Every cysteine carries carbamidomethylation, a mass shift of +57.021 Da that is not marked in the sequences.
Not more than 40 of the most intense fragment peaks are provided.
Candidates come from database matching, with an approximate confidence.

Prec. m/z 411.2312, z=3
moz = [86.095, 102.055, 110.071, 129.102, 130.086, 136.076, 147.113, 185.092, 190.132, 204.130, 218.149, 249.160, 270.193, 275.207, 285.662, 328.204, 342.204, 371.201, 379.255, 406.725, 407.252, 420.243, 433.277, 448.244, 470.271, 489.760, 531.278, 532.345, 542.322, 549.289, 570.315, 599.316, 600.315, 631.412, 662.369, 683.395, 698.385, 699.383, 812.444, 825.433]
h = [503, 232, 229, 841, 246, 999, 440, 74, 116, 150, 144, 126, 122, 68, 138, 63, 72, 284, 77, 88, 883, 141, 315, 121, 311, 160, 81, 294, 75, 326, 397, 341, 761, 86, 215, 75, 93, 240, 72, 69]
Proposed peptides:
- RLHYLETTAK, 0.99
Mods: none; Molecular formula: C55H90N16O16; Monoisotopic mass: 1230.6721 Da; Error: -0.2 ppm; Matched intensity: 67%; Bonds covered: 7 of 9; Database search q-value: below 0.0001; From protein: Prefoldin subunit 1 (SMACR_00480, A0A8S8ZX62); Position in protein: 96-105; Organism: Sordaria macrospora
Annotated peaks:
mz,ion
86.095,immonium L/I
102.055,immonium E
110.071,immonium H
129.102,y1-H2O
130.086,y1-NH3
136.076,immonium Y
147.113,y1
204.130,b3^2
218.149,y2
270.193,b2
285.662,b4^2
342.204,b5^2
379.255,a3
406.725,b6^2
407.252,b3
420.243,y4
448.244,b7-H2O^2
531.278,y5-H2O
542.322,a4
549.289,y5
570.315,b4
662.369,y6
683.395,b5
812.444,b6
825.433,y7

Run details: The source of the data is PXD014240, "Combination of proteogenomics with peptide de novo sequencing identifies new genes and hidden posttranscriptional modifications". Taxonomy: Sordaria macrospora. The sample: strain: R19027 (wild type); genotype: wild type; genome: PRJNA391581; material: mycelium; time: 7 days; medium: BMM liquid medium; method: trypsin digestion, pH 8. For digestion, trypsin was used.